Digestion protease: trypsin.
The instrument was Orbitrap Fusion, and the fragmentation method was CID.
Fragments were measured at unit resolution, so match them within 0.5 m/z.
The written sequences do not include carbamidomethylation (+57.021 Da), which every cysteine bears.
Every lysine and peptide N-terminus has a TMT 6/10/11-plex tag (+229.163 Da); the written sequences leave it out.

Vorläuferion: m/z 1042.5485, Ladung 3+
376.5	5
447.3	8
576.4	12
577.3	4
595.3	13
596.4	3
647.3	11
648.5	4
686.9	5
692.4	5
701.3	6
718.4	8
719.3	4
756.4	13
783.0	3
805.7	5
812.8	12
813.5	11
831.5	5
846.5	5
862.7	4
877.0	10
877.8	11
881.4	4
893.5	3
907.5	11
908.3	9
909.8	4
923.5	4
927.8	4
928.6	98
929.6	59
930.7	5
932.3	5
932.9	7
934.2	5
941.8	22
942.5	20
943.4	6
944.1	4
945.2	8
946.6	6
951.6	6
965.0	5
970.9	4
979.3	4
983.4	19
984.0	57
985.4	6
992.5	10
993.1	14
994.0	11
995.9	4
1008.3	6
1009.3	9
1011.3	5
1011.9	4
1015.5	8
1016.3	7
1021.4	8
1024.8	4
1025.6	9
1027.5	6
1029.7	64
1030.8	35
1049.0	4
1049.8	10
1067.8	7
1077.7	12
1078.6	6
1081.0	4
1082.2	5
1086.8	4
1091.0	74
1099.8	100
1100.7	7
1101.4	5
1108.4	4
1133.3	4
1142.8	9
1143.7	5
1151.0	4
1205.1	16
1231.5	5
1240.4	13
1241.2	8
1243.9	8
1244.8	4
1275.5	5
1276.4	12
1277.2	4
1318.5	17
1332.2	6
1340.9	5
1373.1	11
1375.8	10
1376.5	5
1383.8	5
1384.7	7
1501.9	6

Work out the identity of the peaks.
447.3: y2 +AK; 576.4: y3 +E; 647.3: y4 +A; 718.4: y5 +A; 831.5: y6 +L; 928.6: y7 +P; 1029.7: y8 +T; 1142.8: y9 +L; 1243.9: y10 +T; 1501.9: y12 +EE; 595.3: b3 +LHD; 805.7: b5 +PL; 862.7: b6 +G; 1383.8: b10; 756.4: b11^2 +Q; 812.8: b12^2 +L; 877.8: b13^2 +E; 941.8: b14^2 +E; 992.5: b15^2 +T; 1099.8: b17^2 +LT; 1205.1: b19^2 +PL; 1240.4: b20^2 +A; 1375.8: b23^2 +AEA; 1009.3: b7 or y16^2; 596.4: b3+i; 648.5: y4+i; 719.3: y5+i; 1030.8: y8+i; 1143.7: y9+i; 1244.8: y10+i

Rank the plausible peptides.
LHDPLGM[Oxidation]VCDQLEETLTPLAAEAK
Assignment confidence: very high

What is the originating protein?
Uncharacterized protein (PAPYR_289, A0ABQ8UVY1), residues 493 to 516.